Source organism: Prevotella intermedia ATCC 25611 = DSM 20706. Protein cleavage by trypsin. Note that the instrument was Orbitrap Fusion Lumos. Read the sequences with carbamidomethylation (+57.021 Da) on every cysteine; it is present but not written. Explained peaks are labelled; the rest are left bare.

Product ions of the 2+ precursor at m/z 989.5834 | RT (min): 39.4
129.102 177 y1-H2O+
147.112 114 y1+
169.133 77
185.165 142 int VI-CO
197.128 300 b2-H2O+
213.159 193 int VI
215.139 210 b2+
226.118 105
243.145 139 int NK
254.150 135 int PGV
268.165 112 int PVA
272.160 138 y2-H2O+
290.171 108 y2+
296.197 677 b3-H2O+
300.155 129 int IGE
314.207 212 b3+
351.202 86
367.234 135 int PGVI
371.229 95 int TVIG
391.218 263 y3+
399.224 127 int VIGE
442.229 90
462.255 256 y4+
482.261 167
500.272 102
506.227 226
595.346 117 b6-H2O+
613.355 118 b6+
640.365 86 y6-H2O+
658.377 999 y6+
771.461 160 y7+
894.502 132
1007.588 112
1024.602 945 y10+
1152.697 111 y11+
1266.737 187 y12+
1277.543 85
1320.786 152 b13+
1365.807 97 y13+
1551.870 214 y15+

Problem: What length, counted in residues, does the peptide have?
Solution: Residues: 19.

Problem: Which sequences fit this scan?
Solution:
1. ITVIGEVNKPGVIPVATE(+14.02)K [very likely]

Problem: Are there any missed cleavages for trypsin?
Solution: No missed cleavages.

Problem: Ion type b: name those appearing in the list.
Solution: b2, b3, b6 and b13.

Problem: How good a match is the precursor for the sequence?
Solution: Compared with the calculated m/z (989.5828), the error amounts to +0.6 ppm.

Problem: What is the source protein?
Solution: Polysaccharide export protein (D2S45_06220, A0A424Z8S6), residues 141 to 159.